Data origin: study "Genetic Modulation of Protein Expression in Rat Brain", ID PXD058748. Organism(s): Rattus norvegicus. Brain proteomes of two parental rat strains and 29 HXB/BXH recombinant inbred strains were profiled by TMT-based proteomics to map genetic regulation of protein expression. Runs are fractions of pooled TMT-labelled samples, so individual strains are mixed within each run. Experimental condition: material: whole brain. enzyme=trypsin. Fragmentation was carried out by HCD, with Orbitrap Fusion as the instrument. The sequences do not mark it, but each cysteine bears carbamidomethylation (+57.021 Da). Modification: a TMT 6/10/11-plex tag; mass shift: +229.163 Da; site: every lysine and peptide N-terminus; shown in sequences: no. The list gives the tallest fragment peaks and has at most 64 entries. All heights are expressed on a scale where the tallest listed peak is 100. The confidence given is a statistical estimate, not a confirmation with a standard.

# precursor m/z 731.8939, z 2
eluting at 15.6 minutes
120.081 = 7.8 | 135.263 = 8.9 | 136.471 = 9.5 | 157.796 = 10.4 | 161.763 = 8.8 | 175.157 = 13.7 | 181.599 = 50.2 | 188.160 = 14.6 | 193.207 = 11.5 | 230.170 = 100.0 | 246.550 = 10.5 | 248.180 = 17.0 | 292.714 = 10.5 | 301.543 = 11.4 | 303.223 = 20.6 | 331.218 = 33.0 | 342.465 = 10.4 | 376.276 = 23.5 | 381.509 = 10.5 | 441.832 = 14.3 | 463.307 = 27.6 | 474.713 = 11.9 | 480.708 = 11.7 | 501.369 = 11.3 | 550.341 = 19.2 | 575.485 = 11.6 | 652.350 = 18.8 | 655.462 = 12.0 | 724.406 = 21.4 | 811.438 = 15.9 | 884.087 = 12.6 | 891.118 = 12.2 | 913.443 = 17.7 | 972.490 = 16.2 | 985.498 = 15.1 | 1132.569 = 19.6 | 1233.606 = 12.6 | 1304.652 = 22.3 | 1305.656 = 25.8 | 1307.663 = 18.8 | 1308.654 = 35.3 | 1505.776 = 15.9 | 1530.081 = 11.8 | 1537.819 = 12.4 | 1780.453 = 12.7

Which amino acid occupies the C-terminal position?
Lysine [K].

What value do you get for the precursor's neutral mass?
It comes to 1461.773 Da, via (m/z − 1.00728) × 2.

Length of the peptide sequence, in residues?
10 residues in total.

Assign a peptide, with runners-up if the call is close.
TFSSSSSSSK (confidence 99%)

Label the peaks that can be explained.
376.276 (y1), 463.307 (y2), 550.341 (y3), 724.406 (y5), 811.438 (y6), 985.498 (y8), 1132.569 (y9), 331.218 (b1), 652.350 (b4), 913.443 (b7), 303.223 (a1), 120.081 (Imm-F), 230.170 (cleaved tag)

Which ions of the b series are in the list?
b1, b4 and b7.

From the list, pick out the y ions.
y1, y2, y3, y5, y6, y8 and y9.

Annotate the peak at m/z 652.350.
The peak at m/z 652.350 is the ion b4, which here means the first 4 residues (TFSS), charge 1+.